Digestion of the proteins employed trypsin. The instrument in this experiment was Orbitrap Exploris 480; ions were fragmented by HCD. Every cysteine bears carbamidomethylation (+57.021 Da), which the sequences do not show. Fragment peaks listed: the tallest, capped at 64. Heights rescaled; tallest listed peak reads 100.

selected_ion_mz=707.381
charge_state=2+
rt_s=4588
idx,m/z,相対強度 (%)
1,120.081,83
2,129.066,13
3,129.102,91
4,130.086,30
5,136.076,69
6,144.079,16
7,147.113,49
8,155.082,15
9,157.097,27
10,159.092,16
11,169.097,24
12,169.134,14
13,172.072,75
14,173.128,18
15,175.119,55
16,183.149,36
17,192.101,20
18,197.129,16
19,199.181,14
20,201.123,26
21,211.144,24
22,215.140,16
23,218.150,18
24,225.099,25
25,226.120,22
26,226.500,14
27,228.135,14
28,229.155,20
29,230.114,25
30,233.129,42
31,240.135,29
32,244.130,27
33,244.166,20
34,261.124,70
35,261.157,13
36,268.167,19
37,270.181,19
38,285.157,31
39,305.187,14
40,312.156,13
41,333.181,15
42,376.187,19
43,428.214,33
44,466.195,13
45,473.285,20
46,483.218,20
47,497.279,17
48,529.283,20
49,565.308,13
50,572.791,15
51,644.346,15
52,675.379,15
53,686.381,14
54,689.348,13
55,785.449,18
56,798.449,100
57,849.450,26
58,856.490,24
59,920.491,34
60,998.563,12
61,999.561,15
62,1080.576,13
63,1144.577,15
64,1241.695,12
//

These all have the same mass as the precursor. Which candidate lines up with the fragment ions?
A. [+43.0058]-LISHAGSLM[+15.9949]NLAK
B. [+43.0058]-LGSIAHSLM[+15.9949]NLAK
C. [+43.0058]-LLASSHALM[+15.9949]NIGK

A, peptide [+43.0058]-LISHAGSLM[+15.9949]NLAK.

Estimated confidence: 85%
Identified fragments:
| m/z | ion |
|---|---|
| 147.113 | y1 |
| 218.150 | y2 |
| 849.450 | y8 |
| 920.491 | y9 |
| 529.283 | y10++ |
| 1144.577 | y11 |
| 572.791 | y11++ |
| 157.097 | b1 |
| 270.181 | b2 |
| 565.308 | b5 |
| 130.086 | y1-NH3 |
| 201.123 | y2-NH3 |
| 785.449 | y8-CH4SO |
| 856.490 | y9-CH4SO |
| 497.279 | y10-CH4SO++ |
| 1080.576 | y11-CH4SO |
| 129.102 | a1 |
| 675.379 | parent-CH4SO++ |